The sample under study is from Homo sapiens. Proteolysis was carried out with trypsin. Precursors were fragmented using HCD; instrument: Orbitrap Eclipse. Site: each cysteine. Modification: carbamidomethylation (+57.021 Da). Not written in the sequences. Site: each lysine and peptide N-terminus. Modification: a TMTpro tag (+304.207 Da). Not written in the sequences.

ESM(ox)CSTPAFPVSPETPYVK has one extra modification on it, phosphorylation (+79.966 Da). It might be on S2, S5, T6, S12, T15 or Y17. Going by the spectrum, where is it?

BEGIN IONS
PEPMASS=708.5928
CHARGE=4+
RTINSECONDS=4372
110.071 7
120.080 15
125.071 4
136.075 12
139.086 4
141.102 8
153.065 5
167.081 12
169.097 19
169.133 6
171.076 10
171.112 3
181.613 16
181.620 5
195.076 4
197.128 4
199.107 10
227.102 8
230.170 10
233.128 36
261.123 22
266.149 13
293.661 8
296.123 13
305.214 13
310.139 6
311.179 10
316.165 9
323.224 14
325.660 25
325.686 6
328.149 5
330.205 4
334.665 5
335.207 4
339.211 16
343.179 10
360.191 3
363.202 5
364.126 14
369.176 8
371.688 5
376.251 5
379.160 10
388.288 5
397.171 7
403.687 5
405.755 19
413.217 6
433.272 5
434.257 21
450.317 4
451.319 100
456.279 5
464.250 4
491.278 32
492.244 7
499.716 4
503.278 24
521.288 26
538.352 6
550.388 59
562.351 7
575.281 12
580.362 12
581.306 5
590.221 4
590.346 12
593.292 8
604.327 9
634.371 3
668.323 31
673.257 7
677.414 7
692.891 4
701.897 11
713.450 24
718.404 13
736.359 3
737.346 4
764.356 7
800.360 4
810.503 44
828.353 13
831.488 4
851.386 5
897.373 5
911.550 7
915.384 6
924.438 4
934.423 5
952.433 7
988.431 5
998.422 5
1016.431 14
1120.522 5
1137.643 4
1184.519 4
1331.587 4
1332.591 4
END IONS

The answer is S12, corresponding to ESM(ox)CSTPAFPVS(ph)PETPYVK. The observation of y5++ at 456.279, y5 at 911.550 and y7 at 1137.643 is consistent with S12 and inconsistent with T15. The modification must be on S12, not on Y17, to fit y4++ at 405.755, y3 at 713.450 and y4 at 810.503. Localization to S12 is in line with b6 at 1016.431, b8 at 1184.519 and b9 at 1331.587; localization to T6 is not.

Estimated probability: 99%
Fragment assignments: 120.08 [imm. F] | 136.08 [imm. Y] | 141.10 [int PA-CO] | 169.10 [int PA] | 169.13 [int PV-CO] | 171.11 [int TP-CO] | 197.13 [int PV] | 199.11 [int TP] | 227.10 [int PE] | 233.13 [int PY-CO] | 261.12 [int PY] | 305.21 [intact tag] | 310.14 [int PET-H2O] | 316.17 [int PAF] | 328.15 [int PET] | 360.19 [int PYV] | 364.13 [int PVS(ph)] | 405.76 [y4++] | 413.22 [int PAFP] | 434.26 [b1] | 451.32 [y1] | 456.28 [y5++] | 503.28 [b2-H2O] | 521.29 [b2] | 550.39 [y2] | 590.22 [int PVS(ph)PE] | 604.33 [b3-CH4SO] | 668.32 [b3] | 701.90 [y10-H3PO4++] | 713.45 [y3] | 764.36 [b4-CH4SO] | 800.36 [a4] | 810.50 [y4] | 828.35 [b4] | 851.39 [b5-CH4SO] | 897.37 [b5-H2O] | 911.55 [y5] | 915.38 [b5] | 952.43 [b6-CH4SO] | 998.42 [b6-H2O] | 1016.43 [b6] | 1120.52 [b8-CH4SO] | 1137.64 [y7] | 1184.52 [b8] | 1331.59 [b9] | 1332.59 [b9 isotope]